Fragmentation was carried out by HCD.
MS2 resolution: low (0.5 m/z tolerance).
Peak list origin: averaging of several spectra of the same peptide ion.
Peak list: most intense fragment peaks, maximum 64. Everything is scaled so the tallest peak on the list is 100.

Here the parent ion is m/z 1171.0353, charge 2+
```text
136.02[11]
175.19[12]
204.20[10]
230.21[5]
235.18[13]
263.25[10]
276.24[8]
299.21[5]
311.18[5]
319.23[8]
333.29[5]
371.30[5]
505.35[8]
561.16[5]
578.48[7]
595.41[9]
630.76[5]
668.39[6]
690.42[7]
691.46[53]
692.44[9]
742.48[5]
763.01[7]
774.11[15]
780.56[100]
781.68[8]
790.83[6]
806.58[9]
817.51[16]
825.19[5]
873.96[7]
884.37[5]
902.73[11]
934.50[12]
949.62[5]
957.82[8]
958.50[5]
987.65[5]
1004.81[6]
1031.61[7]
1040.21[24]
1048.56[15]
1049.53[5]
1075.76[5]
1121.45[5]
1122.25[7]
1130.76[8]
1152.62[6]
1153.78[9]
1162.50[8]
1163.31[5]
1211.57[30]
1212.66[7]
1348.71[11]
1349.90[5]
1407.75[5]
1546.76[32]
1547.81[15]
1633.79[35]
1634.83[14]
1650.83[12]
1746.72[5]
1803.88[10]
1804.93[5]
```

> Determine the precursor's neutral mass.
Take the m/z, subtract 1.00728, multiply what remains by 2, and you get 2340.056 Da.

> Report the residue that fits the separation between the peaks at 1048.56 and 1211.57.
The gap comes to 163.01. The residue that fits is tyrosine (Y), residue mass 163.06.

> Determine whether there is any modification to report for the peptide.
The answer is no.

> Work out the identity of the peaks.
immonium Y 136.02
y1+ 175.19
a2+ 235.18
b2+ 263.25
y3+ 319.23
y5+ 505.35
b5-NH3+ 578.48
b5+ 595.41
b6-H2O+ 690.42
y6+ or b6-NH3+ 691.46
y14++ 774.11
y7+ 806.58
y15++ 817.51
y16++ 873.96
y17++ 902.73
y9+ 934.50
y19++ 1040.21
y10+ 1048.56
y10+ isotope 1049.53
b10+ 1130.76
y11+ 1211.57
y11+ isotope 1212.66
y12+ 1348.71
y12+ isotope 1349.90
b12+ 1407.75
y14+ 1546.76
y14+ isotope 1547.81
y15+ 1633.79
y15+ isotope 1634.83
b15+ 1650.83
y17+ 1803.88
y17+ isotope 1804.93

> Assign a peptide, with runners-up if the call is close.
1. VYFQGISPTHYNGADWGEGSR - confident, 99%

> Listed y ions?
y1, y3, y5, y7, y9, y10, y11, y12, y14, y15, y16, y17 and y19.